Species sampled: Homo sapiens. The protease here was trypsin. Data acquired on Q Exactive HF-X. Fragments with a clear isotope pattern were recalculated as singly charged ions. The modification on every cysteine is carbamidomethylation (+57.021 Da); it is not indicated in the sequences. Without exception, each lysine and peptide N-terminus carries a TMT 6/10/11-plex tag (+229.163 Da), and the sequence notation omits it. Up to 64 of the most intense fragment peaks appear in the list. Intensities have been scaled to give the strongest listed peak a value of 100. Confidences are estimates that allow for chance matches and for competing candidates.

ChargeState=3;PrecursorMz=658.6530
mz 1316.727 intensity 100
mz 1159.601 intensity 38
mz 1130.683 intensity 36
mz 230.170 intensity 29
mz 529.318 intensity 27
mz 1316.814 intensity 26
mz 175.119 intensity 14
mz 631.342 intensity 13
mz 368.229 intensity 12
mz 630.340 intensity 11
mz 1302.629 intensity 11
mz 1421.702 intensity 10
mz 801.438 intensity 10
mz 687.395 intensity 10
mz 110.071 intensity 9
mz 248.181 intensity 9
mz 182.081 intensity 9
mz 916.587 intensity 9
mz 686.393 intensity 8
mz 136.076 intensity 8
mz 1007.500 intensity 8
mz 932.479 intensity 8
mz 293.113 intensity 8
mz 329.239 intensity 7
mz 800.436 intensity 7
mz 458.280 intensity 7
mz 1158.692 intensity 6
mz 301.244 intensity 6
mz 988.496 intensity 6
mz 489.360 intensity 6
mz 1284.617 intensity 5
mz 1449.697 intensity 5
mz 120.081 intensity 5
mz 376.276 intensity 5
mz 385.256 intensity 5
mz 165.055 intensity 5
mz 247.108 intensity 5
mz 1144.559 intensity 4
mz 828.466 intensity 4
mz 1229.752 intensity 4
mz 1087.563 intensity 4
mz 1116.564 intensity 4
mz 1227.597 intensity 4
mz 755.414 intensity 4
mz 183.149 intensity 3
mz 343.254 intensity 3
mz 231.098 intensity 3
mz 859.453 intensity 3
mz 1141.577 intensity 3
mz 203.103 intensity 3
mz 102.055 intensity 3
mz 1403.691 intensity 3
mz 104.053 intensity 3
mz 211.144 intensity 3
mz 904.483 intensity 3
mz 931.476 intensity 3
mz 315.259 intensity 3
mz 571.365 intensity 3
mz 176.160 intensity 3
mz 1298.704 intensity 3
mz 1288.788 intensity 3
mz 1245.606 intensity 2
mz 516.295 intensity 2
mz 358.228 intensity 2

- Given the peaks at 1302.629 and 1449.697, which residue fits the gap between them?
  A residue mass of 147.068, that of phenylalanine (F), matches the observed gap of 147.068.

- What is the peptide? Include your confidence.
  IADPEHDHTGFLTEY, 98%

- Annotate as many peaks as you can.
  230.17: intact tag | 529.32: b3 | 1302.63: b10 | 1421.70: a11 | 110.07: Imm-H | 182.08: y1 | 136.08: Imm-Y | 1007.50: b7 | 293.11: y2-H2O | 1284.62: b10-H2O | 1449.70: b11 | 120.08: Imm-F | 1144.56: b8 | 1116.56: a8 | 1227.60: b9-H2O | 755.41: b5 | 343.25: b1 | 102.06: Imm-E | 315.26: a1 | 1245.61: b9

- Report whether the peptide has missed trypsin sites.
  No, none.

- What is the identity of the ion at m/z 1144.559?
  m/z 1144.559 is assigned as b8, that is, the first 8 residues (IADPEHDH), charge 1+.